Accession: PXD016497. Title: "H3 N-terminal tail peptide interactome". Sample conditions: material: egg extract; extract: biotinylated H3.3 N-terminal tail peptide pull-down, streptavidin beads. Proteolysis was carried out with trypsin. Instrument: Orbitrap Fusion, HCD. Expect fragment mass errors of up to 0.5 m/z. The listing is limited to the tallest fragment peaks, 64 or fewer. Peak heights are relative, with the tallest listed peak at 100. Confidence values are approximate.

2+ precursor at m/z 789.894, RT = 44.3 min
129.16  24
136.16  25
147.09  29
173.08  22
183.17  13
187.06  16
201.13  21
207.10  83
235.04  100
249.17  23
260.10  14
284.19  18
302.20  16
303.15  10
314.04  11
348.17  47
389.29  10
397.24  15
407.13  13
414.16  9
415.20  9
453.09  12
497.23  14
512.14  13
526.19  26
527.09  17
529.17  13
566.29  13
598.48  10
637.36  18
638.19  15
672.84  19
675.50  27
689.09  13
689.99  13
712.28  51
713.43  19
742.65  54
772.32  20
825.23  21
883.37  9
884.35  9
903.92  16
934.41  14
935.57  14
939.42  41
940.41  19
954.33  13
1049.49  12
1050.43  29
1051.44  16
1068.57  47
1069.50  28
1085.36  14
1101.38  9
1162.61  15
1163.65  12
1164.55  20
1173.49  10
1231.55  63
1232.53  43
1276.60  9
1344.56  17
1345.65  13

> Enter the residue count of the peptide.
Number of residues: 13.

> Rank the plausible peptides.
  SFLYENIGEHEIK: 99%

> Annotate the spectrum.
136.16 [immonium Y] | 147.09 [y1] | 207.10 [a2] | 235.04 [b2] | 260.10 [y2] | 348.17 [b3] | 389.29 [y3] | 526.19 [y4] | 672.84 [y11^2] | 712.28 [y6] | 713.43 [y6 M+1] | 939.42 [y8] | 940.41 [y8 M+1] | 1050.43 [y9-18] | 1068.57 [y9] | 1069.50 [y9 M+1] | 1173.49 [b10-17] | 1231.55 [y10] | 1232.53 [y10 M+1] | 1344.56 [y11] | 1345.65 [y11 M+1]

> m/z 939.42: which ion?
What appears at m/z 939.42 is y8, namely the last 8 residues (NIGEHEIK), charge 1+.

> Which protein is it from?
Vitellogenin B1 (vtg b1, Q7SZF6), residues 1014 to 1026 (shared; other genes: 1).

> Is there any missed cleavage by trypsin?
None.